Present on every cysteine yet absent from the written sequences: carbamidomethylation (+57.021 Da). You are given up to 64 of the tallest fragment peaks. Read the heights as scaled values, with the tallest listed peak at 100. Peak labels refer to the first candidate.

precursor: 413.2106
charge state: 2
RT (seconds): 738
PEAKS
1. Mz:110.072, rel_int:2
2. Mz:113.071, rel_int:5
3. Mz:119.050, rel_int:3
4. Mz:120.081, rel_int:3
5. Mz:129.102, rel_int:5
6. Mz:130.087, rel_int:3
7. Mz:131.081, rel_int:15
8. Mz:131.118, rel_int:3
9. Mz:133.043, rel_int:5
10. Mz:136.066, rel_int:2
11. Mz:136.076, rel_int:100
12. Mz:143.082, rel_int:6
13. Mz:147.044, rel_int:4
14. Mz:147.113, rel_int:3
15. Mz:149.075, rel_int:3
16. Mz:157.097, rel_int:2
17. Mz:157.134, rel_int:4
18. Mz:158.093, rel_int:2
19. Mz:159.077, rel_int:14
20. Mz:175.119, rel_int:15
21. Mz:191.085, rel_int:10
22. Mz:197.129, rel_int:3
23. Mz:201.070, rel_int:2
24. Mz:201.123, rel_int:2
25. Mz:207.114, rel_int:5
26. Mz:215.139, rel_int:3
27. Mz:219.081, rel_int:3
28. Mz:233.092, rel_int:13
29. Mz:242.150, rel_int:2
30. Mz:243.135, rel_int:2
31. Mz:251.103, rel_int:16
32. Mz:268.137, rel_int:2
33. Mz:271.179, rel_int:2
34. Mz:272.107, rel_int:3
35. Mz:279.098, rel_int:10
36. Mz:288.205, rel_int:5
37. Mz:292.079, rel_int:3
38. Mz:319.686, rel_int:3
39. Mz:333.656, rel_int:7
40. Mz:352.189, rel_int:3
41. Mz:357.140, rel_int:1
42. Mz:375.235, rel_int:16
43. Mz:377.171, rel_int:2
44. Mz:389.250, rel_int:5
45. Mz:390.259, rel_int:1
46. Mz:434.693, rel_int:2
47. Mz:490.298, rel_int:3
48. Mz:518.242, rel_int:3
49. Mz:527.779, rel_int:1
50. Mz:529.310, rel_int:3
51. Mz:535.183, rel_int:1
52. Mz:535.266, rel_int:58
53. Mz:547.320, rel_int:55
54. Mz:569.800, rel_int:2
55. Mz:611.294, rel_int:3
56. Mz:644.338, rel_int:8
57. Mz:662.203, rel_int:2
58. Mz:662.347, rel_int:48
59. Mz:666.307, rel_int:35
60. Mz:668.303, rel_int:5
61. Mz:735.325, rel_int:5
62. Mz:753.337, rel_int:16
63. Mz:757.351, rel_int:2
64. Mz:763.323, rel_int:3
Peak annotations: Y immonium = 136.076 | y_5 = 547.320 | y_6 = 662.347 | a_2 = 251.103 | internal-GT-CO = 131.081 | y_1 = 175.119 | internal-GT = 159.077 | b_2 = 279.098 | y_6-H2O = 644.338 | y_2 = 288.205 | y_3 = 389.250 | y_4 = 490.298 | internal-TL-H2O = 197.129 | y_5-H2O = 529.310 | internal-TL = 215.139 | y_1-NH3 = 158.093 | y_2-NH3 = 271.179
Putative peptide: YDGTTLR
Estimated confidence: 0.99
Elemental formula: C35H56N10O13
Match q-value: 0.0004
Source protein: Dedicator of cytokinesis protein 1 (Dock1, Q8BUR4)
Protein positions: 539-545
Taxon: Mus musculus
Observed mass: 824.407 Da
Order not shown by the fragments: none

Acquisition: Sample organism: Mus musculus. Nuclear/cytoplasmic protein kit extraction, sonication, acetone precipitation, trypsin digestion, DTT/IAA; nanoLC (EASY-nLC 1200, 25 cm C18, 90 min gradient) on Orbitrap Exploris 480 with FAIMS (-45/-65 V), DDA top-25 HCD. Conditions of this sample: material: primary myoblasts; genotype: floxed control (Tnf flox); time: 2 days differentiation; extract: nuclear protein fraction. The protease here was trypsin. Instrument used: Orbitrap Exploris 480. Fragmentation used: HCD.